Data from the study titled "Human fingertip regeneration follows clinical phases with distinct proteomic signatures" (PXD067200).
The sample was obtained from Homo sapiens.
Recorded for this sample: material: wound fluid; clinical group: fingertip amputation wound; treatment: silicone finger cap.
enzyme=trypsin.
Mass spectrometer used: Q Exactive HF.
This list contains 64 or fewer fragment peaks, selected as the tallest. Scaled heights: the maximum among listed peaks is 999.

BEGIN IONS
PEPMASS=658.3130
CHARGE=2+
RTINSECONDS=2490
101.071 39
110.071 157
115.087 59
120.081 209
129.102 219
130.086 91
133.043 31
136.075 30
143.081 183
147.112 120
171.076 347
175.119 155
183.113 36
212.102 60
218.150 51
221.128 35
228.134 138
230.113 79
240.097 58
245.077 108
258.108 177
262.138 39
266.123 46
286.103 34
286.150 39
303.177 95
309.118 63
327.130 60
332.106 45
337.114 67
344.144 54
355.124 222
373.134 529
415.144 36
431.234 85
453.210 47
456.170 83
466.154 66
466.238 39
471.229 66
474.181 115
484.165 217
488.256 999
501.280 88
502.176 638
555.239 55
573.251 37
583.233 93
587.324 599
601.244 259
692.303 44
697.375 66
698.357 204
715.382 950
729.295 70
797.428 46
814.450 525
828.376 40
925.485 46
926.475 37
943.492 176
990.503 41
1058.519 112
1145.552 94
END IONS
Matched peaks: y1 = 175.119; y2 = 303.177; y3 = 431.234; y4 = 488.256; y5 = 587.324; y6 = 715.382; y7 = 814.450; y8 = 943.492; y9 = 1058.519; y10 = 1145.552; b2 = 171.076; b3 = 258.108; b4 = 373.134; b5 = 502.176; b6 = 601.244; b8 = 828.376; y2-NH3 = 286.150; y4-NH3 = 471.229; y6-NH3 = 698.357; y7-NH3 = 797.428; y8-H2O = 925.485; b3-H2O = 240.097; b4-H2O = 355.124; b5-H2O = 484.165; b6-H2O = 583.233; a2 = 143.081; a3 = 230.113; a5 = 474.181; a6 = 573.251; internal VQ = 228.134; internal DE = 245.077; internal SDE = 332.106; internal DEV = 344.144; immonium Q = 101.071
Putative IDs:
* [Delta:H(2)C(2)]-SGSDEVQVGQQR, 0.90
Cleavages seen: 10 of 11
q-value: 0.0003
Protein: Complement C3 (C3, P01024)
Location: 1571-1582
Neutral mass: 1314.611 Da